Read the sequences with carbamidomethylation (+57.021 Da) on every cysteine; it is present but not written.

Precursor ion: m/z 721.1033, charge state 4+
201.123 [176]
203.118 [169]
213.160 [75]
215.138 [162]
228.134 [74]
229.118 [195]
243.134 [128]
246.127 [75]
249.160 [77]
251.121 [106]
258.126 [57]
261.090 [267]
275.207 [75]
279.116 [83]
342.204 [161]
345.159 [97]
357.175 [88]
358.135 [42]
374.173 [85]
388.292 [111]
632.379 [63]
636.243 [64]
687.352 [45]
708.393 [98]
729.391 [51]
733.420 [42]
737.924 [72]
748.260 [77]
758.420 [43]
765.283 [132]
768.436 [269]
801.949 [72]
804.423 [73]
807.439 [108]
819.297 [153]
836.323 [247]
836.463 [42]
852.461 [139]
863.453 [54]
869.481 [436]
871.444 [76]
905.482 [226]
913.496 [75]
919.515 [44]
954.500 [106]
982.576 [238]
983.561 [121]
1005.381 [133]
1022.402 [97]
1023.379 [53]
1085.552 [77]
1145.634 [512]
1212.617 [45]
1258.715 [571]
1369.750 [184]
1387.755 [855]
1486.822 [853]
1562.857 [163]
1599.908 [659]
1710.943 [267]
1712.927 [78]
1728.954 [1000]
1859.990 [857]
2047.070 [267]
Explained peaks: {"201.123": "internal-VE-CO", "213.160": "internal-LV", "215.138": "internal-IT", "229.118": "internal-VE", "243.134": "internal-EL", "251.121": "a2", "261.090": "internal-ME", "275.207": "y2", "279.116": "b2", "342.204": "internal-ELV", "357.175": "internal-QDL", "358.135": "internal-NDQ", "374.173": "internal-MEL", "388.292": "y3", "636.243": "b5", "748.260": "b6-NH3", "765.283": "b6", "768.436": "y6", "819.297": "b7-NH3", "836.323": "b7", "852.461": "y7-NH3", "869.481": "y7", "1005.381": "b8-NH3", "1022.402": "b8", "1145.634": "y9", "1258.715": "y10", "1369.750": "y11-H2O", "1387.755": "y11", "1486.822": "y12", "1599.908": "y13", "1710.943": "y14-H2O", "1728.954": "y14", "1859.990": "y15"}
Assignment: FMNDQEAWMELVELYITHQDLKK 99%
PTMs: none; Chemical formula: C130H197N31O39S2; Theoretical neutral mass: 2880.3826 Da; Mass error: +0.5 ppm; Explained intensity: 76%; Bonds covered: 15 of 22; Taxon: Nematostella vectensis; Neutral mass: 2880.384 Da

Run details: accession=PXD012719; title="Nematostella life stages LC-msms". The sample comes from Nematostella vectensis. Digestion protease: trypsin. Note that the instrument was Q Exactive. These are deconvoluted peaks, so an ion of higher charge, the precursor included, can appear at its 1+ m/z.